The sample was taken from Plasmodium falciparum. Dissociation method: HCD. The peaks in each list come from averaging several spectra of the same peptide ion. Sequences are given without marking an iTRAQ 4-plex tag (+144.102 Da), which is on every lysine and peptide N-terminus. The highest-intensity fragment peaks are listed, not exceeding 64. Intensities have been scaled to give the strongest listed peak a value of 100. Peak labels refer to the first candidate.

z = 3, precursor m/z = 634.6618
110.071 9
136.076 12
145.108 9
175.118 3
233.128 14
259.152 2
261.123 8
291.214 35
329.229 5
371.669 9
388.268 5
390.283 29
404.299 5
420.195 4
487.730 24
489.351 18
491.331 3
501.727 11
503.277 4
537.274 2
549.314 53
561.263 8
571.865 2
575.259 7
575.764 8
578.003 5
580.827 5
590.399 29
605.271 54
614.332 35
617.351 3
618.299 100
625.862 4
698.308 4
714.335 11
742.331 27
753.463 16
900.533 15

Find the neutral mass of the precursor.
Mass (neutral) 1900.964 Da, computed as (m/z − 1.00728) × 3.

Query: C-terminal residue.
Lysine, K.

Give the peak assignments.
y1 291.214 | y2 390.283 | y3 489.351 | y4 590.399 | y5 753.463 | y6 900.533 | y8 2+ 580.827 | b4 605.271 | b5 742.331 | b5 2+ 371.669 | b6 2+ 420.195 | b7 2+ 501.727 | b8 2+ 575.259 | b10-H2O 2+ 698.308 | a5 714.335 | PY-CO internal 233.128 | PY internal 261.123 | immonium H 110.071 | immonium Y 136.076 | intact tag 145.108 | b8 2+ isotope 575.764

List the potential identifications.
EAMEHPYFYTVVK
Posterior probability: 99%

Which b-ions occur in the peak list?
b4, b5, b6, b7 and b8.

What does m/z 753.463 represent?
The peak at m/z 753.463 belongs to y5, i.e. the last 5 residues (YTVVK), charge 1+.

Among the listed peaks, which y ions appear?
y1, y2, y3, y4, y5, y6 and y8.